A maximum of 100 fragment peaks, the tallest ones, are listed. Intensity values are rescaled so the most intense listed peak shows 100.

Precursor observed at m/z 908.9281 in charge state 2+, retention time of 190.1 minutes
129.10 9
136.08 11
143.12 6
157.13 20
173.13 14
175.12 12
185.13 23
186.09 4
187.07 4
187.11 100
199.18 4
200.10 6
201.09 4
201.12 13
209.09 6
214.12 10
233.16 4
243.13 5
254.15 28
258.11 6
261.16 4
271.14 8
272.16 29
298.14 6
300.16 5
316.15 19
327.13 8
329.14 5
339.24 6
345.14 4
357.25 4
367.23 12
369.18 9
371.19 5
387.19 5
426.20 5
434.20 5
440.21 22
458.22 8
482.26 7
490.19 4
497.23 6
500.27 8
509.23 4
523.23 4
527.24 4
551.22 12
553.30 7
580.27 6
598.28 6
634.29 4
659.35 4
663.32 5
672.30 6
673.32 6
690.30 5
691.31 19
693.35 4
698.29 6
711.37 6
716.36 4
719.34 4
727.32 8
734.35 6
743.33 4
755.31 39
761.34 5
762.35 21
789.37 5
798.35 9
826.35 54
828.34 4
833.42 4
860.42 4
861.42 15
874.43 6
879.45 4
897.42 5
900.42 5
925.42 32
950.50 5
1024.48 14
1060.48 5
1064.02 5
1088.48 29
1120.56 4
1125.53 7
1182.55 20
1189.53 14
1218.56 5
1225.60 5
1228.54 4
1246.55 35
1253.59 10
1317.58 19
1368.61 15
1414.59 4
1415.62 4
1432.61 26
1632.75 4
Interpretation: ALSIDAGTYVAGFS[+27.9949]NM[+15.9949]R (85%)
PTMs: formylation on S14 and oxidation on M16
Chemical formula: C78H121N21O27S
Calculated monoisotopic mass: 1815.8461 Da
Share of listed intensity explained: 60%
Backbone bonds with an ion: 13 of 16
Precursor neutral mass: 1815.842 Da
Order not fixed by the main ion series: A1-L2, S14-M16
Identified fragments: {"175.12": "y(1)", "551.22": "y(4)", "698.29": "y(5)", "755.31": "y(6)", "826.35": "y(7)", "925.42": "y(8)", "1088.48": "y(9)", "1189.53": "y(10)", "1246.55": "y(11)", "1317.58": "y(12)", "1432.61": "y(13)", "185.13": "b(2)", "272.16": "b(3)", "500.27": "b(5)", "634.29": "y(5)-CH4SO", "691.31": "y(6)-CH4SO", "762.35": "y(7)-CH4SO", "861.42": "y(8)-CH4SO", "1024.48": "y(9)-CH4SO", "1125.53": "y(10)-CH4SO", "1182.55": "y(11)-CH4SO", "1228.54": "y(11)-H2O", "1253.59": "y(12)-CH4SO", "1368.61": "y(13)-CH4SO", "1414.59": "y(13)-H2O", "254.15": "b(3)-H2O", "367.23": "b(4)-H2O", "482.26": "b(5)-H2O", "553.30": "b(6)-H2O", "711.37": "b(8)-H2O", "874.43": "b(9)-H2O", "157.13": "a(2)", "173.13": "internal-LS-CO", "201.12": "internal-LS", "298.14": "internal-SID-H2O", "300.16": "internal-IDA", "316.15": "internal-SID", "345.14": "internal-DAGT", "387.19": "internal-SIDA", "136.08": "imm Y"}

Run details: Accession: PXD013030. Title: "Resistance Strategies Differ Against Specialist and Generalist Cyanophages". Sample conditions: organism: Synechococcus; treatment: cyanophage infection. The digesting enzyme was trypsin. Acquisition details: instrument Q Exactive, fragmentation HCD.